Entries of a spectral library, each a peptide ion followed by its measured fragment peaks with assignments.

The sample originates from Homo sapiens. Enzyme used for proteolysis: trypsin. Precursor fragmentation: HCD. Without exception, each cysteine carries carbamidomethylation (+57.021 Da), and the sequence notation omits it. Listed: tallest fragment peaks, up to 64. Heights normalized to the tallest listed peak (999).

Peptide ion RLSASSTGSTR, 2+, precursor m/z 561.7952
553.284:999 precursor-NH3++
552.792:347 precursor-H2O++
175.119:279 y1
539.783:220
966.487:211 y10
157.108:138 y1-H2O
853.399:125 y9
546.790:121
1063.535:109
948.476:108 b10
259.140:96 y2-NH3
158.092:91 y1-NH3
112.087:89 imm. R-NH3
847.420:85 b9
225.171:85
760.394:79 b8
544.277:55
920.481:47 a10
535.277:47
540.293:46
532.278:43
115.087:39
539.297:37
183.149:36
766.370:35 y8
505.254:35
829.416:33 b9-H2O
140.384:32
602.323:32 b6
537.785:31
703.370:30 b7
276.167:29 y2
530.782:29
403.193:27 y4-NH3
140.082:26
543.791:26
904.449:26
608.299:26 y6
695.332:26 y7
140.515:25
211.144:25
819.428:25 a9
531.268:24
515.294:24 b5
253.166:24 b2-NH3
129.102:22
930.464:21 b10-H2O
428.260:21 b4
140.504:17
116.071:15
515.773:13
532.767:12
835.384:12 y9-H2O
270.192:12 b2
546.296:12
310.149:11
538.278:11
976.468:11
254.150:11
228.097:11
371.696:11 b8-H2O++
465.737:11 b10-H2O++
584.318:11 b6-H2O
159.076:11 SA internal
Match confidence: firm, 99%

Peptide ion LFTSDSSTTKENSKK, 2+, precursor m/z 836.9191
706.842:999 y13++
233.164:915 a2
828.414:872 precursor-NH3++
261.158:762 b2
827.912:700 precursor-H2O++
1412.674:616 y13
120.081:535 imm. F
1311.631:426 y12
656.322:404 y12++
780.878:398 y14++ 13C
780.380:350 y14++
1109.572:326 y10
1022.540:316 y9
1224.603:308 y11
129.101:303 y1-H2O
362.202:294 b3
697.835:281 y13-H2O++
147.112:271 y1
935.512:233 y8
819.410:206
834.464:200 y7
733.414:182 y6
605.320:176 y5
476.283:172 y4
564.265:146 b5
431.230:123 b4-H2O
818.922:118
763.864:83 b14++
275.206:75 y2
546.254:72 b5-H2O
1526.710:70 b14
1165.523:69
771.877:66 y14-H2O++ 13C
555.293:65 y10++
249.124:63 FT internal
216.134:62 SK internal
771.371:62 y14-H2O++
1197.555:58 b11
963.458:56
110.071:54
1267.571:54
344.195:52 b3-H2O
773.361:51
587.312:50 y5-H2O
1266.578:49
634.289:49
772.866:49
647.309:47
773.492:47
1395.658:47 y13-NH3
612.802:47 y11++
936.501:46
130.085:45 y1-NH3
755.365:45
583.265:44
616.291:43
1215.357:43
1056.538:42
316.200:42
682.103:42
471.862:38
480.668:38
189.085:36 TS internal
214.352:33
Match confidence: firm, 99%